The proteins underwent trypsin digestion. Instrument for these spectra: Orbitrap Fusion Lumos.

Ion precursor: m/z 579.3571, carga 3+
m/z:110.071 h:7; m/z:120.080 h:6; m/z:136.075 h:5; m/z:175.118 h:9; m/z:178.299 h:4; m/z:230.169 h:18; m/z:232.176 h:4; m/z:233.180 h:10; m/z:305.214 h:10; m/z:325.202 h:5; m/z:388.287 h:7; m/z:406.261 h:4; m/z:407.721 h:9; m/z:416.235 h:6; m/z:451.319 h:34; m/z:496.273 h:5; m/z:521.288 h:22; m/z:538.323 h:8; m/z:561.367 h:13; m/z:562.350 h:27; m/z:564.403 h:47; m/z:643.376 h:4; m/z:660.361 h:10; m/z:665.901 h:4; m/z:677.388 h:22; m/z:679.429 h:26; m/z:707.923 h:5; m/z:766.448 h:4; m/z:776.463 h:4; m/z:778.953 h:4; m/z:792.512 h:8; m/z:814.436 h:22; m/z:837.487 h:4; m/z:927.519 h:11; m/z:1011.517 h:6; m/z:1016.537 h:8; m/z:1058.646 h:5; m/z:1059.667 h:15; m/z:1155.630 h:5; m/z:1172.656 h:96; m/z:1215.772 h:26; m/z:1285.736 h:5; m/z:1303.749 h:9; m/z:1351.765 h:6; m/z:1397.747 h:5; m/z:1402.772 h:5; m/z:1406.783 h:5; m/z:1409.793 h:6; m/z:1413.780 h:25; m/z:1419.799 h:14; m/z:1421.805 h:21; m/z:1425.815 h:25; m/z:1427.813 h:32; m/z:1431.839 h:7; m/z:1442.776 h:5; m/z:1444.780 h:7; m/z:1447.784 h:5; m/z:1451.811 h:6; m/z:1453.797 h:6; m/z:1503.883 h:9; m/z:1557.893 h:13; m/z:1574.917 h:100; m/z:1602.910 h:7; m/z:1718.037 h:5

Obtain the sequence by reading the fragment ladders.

Neutral mass 1735.049 Da (precursor m/z 579.3571, 3+).

From a start of water plus a proton (19.018), the y ions read from the C-terminal end:
y1 451.319: +432.301 = K(+304.21)
y2 564.403: +113.084 = L/I
y3 679.429: +115.026 = D
y4 792.512: +113.083 = L/I
y 1059.667: +267.155 = a gap (residues unknown)
y 1215.772: +156.105 = R
From the final y ion to the full peptide (MH+): 520.28 = a gap (could be C + L/I, or D + T, or E + S, after taking off the terminal +304.21, in either order)

b series, read from the N-terminus, beginning at a proton (1.007):
b1 406.261: +405.254 = T with the terminal +304.21
b2 521.288: +115.027 = D
b3 677.388: +156.100 = R
b 1172.656: +495.268 = a gap (residues unknown)
b 1285.736: +113.080 = L/I
Step from the last b ion to MH+ less water: 432.31 = K(+304.21)

The steps fix (tmtpro)-TDR(267.155 Da)LDLK(tmtpro), where a mass stands for residues that they leave open. Each L may be isoleucine.

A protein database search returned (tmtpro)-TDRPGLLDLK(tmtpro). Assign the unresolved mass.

267.155: PGL, 267.158 by calculation
Whole peptide: calculated 1735.049 Da, measured 1735.049.

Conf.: 99%
Fragment matches: tag ion 305.214, b1 406.261, b5-17^2 407.721, b5^2 416.235, y1 451.319, int PGLLD 496.273, b2 521.288, y2 564.403, b9^2 643.376, b3-17 660.361, y9^2 665.901, b3 677.388, y3 679.429, y4 792.512, b5-17 814.436, b6-17 927.519, y7 1059.667, b8-17 1155.630, b8 1172.656, y8 1215.772, b9 1285.736